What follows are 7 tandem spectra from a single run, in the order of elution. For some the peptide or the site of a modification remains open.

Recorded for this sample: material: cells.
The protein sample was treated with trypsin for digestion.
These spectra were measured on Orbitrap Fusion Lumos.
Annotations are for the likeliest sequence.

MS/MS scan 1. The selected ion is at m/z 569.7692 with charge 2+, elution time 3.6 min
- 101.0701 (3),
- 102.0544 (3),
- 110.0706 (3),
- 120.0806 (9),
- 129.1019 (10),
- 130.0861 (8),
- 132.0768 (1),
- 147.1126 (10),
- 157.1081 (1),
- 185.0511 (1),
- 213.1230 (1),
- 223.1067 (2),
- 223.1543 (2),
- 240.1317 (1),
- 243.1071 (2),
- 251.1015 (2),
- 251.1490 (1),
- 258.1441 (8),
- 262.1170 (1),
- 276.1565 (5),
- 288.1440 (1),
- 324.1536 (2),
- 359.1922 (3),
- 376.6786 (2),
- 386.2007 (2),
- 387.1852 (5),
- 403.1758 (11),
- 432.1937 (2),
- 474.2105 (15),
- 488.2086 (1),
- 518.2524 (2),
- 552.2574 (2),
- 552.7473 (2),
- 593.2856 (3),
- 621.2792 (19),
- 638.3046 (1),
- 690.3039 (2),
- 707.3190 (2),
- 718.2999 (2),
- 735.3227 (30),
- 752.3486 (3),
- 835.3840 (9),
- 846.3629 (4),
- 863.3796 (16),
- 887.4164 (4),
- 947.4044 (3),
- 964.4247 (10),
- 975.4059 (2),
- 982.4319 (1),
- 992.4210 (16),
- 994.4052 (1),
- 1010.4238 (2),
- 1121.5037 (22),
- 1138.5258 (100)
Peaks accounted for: 1138.5258 is prec | 735.3227 is b6 | 621.2792 is b5 | 992.4210 is b8 | 863.3796 is b7 | 474.2105 is b4 | 403.1758 is b3 | 129.1019 is y1-H2O | 147.1126 is y1 | 964.4247 is y8-H2O | 835.3840 is a7 | 120.0806 is F immonium | 258.1441 is y2-H2O | 130.0861 is y1-NH3 | 276.1565 is y2 | 387.1852 is y3-NH3 | 846.3629 is b7-NH3 | 101.0701 is Q immonium | 102.0544 is E immonium | 593.2856 is a5 | 386.2007 is y3-H2O | 718.2999 is b6-NH3 | 518.2524 is y4 | 975.4059 is b8-NH3 | 432.1937 is b7²⁺ | 243.1071 is internal NQ | 262.1170 is internal FN | 288.1440 is b2 | 982.4319 is y8 | 488.2086 is b8-NH3²⁺
Peptide candidates:
* RMDAFNQEK (confidence 99%)
PTMs: none; Formula: C47H75N15O16S; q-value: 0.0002

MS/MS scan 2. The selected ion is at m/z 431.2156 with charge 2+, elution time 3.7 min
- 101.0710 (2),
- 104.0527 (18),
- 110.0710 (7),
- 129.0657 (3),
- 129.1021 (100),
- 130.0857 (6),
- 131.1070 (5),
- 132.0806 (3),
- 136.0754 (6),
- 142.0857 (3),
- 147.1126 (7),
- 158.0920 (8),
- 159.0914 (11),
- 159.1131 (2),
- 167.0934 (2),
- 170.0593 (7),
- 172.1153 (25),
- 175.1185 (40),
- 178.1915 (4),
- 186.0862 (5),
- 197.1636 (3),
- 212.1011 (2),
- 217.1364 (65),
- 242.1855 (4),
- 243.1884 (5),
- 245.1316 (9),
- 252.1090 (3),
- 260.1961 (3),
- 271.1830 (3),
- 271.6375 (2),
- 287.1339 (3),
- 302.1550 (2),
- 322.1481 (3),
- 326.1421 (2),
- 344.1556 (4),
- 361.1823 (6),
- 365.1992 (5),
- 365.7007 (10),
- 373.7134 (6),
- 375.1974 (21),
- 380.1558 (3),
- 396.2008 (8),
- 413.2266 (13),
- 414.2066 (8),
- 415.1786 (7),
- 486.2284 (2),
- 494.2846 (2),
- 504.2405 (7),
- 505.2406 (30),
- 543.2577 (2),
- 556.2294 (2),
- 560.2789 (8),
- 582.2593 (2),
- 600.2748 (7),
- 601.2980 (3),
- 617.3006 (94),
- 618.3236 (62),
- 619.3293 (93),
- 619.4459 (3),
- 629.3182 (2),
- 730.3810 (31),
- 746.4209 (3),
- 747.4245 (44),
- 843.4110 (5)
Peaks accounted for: 617.3006 is y6 | 217.1364 is a2 | 175.1185 is y1 | 730.3810 is y7 | 104.0527 is M immonium | 365.7007 is y7²⁺ | 245.1316 is b2 | 560.2789 is y5 | 414.2066 is y4-H2O | 158.0920 is y1-NH3 | 600.2748 is y6-NH3 | 361.1823 is y3 | 344.1556 is y3-NH3 | 287.1339 is y2-NH3 | 271.6375 is y5-H2O²⁺ | 302.1550 is b3 | 101.0710 is Q immonium | 543.2577 is y5-NH3
Peptide candidates:
* MLGQAGER (confidence 95%)
PTMs: none; Formula: C34H60N12O12S; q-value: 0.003

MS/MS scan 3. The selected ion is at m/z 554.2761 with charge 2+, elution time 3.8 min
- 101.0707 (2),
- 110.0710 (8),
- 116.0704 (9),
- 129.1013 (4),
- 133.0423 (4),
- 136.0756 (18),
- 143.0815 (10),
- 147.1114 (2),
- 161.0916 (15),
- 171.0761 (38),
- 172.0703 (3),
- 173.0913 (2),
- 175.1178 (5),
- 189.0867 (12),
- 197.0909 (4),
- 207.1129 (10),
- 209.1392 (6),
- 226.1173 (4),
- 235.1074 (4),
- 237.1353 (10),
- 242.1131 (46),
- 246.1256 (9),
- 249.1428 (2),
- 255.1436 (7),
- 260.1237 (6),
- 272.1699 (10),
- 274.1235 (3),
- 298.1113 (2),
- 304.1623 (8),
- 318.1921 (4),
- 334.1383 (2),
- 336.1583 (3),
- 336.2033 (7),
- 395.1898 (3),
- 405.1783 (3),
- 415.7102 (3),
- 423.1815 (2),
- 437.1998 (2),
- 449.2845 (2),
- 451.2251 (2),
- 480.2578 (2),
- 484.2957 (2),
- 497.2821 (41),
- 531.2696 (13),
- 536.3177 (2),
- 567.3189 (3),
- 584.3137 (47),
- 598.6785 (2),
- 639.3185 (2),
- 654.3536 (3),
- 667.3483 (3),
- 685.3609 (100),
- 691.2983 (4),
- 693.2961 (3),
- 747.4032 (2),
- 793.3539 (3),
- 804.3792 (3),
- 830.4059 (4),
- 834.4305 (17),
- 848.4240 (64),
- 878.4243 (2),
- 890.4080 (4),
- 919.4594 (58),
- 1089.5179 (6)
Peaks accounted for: no assignments
Peptide candidates: no confident match

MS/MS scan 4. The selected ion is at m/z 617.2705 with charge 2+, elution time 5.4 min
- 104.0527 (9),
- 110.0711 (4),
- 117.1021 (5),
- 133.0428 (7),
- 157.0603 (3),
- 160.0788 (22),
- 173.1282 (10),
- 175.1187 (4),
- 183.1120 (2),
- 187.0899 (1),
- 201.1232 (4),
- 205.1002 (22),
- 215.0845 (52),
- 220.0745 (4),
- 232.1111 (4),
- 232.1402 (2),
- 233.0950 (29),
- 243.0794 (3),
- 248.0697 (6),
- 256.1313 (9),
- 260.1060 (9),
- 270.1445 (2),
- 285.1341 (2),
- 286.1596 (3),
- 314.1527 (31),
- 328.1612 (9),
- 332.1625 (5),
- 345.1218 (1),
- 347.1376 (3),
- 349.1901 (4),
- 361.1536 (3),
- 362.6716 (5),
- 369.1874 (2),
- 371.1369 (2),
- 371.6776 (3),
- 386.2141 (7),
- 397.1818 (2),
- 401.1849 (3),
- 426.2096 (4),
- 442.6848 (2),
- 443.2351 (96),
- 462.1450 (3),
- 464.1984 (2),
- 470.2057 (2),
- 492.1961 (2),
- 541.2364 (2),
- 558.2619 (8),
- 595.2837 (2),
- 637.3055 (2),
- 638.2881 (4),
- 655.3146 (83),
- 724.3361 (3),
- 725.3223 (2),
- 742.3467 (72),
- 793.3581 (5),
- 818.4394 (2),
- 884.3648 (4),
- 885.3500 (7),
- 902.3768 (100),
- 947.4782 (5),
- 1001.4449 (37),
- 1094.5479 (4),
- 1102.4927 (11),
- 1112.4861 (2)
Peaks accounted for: 902.3768 is y9 | 443.2351 is y5 | 655.3146 is y7 | 742.3467 is y8 | 215.0845 is b2-H2O | 1001.4449 is y10 | 314.1527 is b3-H2O | 233.0950 is b2 | 205.1002 is a2 | 1102.4927 is y11 | 173.1282 is internal TV-CO | 260.1060 is internal VC(+57.02) | 104.0527 is M immonium | 328.1612 is y7²⁺ | 558.2619 is y6 | 133.0428 is C(cam) immonium | 386.2141 is y4 | 885.3500 is y9-NH3 | 248.0697 is internal C(+57.02)S | 362.6716 is y8-H2O²⁺ | 332.1625 is b3 | 201.1232 is internal TV | 426.2096 is y5-NH3 | 638.2881 is y7-NH3 | 220.0745 is internal C(+57.02)S-CO | 175.1187 is y1 | 884.3648 is y9-H2O | 232.1111 is internal VC(+57.02)-CO | 361.1536 is internal TVC(+57.02) | 724.3361 is y8-H2O | 371.6776 is y8²⁺ | 347.1376 is internal VC(+57.02)S | 369.1874 is y4-NH3 | 541.2364 is y6-NH3 | 492.1961 is b4 | 725.3223 is y8-NH3 | 442.6848 is y9-H2O²⁺ | 464.1984 is a4 | 637.3055 is y7-H2O | 183.1120 is internal TV-H2O | 232.1402 is y2 | 345.1218 is internal C(+57.02)SP
Peptide candidates:
* MTVC(+57.02)SPDGPGGR (confidence 99%)
PTMs: carbamidomethylation on C4; Formula: C48H80N16O18S2; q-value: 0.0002

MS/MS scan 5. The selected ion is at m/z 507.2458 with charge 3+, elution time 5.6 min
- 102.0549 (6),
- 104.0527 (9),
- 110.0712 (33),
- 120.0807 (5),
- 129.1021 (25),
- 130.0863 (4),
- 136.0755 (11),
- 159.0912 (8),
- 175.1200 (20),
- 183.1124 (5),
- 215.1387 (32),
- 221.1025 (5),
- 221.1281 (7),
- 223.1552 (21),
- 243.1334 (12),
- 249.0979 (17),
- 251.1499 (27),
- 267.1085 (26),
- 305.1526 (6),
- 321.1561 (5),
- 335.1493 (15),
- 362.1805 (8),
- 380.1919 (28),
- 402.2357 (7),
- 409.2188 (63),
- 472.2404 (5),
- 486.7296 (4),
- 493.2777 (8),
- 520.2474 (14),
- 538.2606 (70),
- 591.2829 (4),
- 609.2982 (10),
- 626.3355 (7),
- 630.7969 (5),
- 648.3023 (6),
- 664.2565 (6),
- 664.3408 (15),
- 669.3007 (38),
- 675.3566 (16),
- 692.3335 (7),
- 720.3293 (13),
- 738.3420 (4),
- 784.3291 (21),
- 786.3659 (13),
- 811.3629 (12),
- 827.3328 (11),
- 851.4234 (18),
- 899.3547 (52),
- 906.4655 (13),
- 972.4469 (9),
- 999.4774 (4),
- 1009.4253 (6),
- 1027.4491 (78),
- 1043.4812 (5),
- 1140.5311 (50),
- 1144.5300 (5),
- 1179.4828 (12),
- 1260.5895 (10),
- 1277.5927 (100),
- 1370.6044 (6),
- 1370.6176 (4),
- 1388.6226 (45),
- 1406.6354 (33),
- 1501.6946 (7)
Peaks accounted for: 1277.5927 is y10 | 1027.4491 is y8 | 538.2606 is y4 | 409.2188 is y3 | 899.3547 is y7 | 1140.5311 is y9 | 1388.6226 is y11-H2O | 669.3007 is y5 | 1406.6354 is y11 | 110.0712 is H immonium | 215.1387 is a2 | 380.1919 is b3 | 251.1499 is internal HL | 267.1085 is internal EH | 784.3291 is y6 | 223.1552 is internal HL-CO | 175.1200 is y1 | 851.4234 is b7 | 249.0979 is internal EH-H2O | 520.2474 is y4-H2O | 243.1334 is b2 | 136.0755 is Y immonium | 104.0527 is M immonium | 362.1805 is b3-H2O | 493.2777 is b4 | 102.0549 is E immonium | 321.1561 is y2-NH3 | 472.2404 is internal LKDD
Peptide candidates:
* IEHLKDDMEAYR (confidence 99%)
PTMs: none; Formula: C65H102N18O22S; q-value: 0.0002

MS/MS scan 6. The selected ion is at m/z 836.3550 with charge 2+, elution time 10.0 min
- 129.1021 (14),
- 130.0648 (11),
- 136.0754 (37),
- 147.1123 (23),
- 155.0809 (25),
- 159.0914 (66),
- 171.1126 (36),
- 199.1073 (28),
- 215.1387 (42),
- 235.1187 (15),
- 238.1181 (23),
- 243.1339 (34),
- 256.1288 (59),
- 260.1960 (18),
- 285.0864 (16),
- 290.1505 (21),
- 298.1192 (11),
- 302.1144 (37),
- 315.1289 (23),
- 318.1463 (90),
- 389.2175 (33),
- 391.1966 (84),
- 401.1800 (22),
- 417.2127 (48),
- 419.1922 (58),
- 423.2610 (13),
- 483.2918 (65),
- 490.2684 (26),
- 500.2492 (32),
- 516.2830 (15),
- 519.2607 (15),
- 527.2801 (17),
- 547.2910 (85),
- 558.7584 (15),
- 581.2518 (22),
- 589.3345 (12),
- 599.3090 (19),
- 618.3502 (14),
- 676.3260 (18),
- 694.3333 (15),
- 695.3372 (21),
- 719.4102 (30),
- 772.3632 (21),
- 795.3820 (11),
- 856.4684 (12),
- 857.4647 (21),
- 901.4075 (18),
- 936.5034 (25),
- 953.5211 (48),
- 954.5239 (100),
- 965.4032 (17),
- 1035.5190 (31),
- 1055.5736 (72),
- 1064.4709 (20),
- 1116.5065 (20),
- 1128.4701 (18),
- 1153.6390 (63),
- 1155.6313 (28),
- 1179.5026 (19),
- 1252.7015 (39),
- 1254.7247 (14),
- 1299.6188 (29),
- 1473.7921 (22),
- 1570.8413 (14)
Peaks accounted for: 547.2910 is y5 | 159.0914 is W immonium | 483.2918 is y5-CH4SO | 215.1387 is a2 | 136.0754 is Y immonium | 243.1339 is b2 | 147.1123 is y1 | 772.3632 is y7-CH4SO | 1064.4709 is y9-CH4SO | 1179.5026 is y10-CH4SO | 1128.4701 is y9 | 676.3260 is y6 | 901.4075 is y8-CH4SO | 965.4032 is y8 | 129.1021 is y1-H2O
Peptide candidates:
* IEWDYEC(+57.02)EPGM(+15.99)VK (confidence 98%)
PTMs: carbamidomethylation on C7 and oxidation on M11; Formula: C73H106N16O25S2; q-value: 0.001

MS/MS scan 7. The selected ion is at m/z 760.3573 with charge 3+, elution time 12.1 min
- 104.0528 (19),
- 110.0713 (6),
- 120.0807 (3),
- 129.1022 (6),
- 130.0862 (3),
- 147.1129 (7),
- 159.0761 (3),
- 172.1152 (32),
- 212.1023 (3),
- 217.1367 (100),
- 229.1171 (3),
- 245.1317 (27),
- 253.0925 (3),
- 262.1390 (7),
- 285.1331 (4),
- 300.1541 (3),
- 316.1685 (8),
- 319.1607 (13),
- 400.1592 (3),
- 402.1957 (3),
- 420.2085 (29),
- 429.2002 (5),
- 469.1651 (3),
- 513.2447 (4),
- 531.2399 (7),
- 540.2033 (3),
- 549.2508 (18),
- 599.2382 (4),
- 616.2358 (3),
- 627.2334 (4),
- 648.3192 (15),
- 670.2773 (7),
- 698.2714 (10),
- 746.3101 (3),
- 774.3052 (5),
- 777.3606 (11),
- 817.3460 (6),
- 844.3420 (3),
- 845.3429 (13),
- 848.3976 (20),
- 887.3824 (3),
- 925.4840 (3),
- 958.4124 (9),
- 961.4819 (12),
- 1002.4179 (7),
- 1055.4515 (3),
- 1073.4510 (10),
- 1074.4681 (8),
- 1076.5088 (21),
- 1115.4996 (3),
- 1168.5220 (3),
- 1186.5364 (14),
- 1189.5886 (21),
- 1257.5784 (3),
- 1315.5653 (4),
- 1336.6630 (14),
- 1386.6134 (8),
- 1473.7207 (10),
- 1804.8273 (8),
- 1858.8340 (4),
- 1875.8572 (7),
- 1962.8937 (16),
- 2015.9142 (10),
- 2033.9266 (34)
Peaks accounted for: no assignments
Peptide candidates: unknown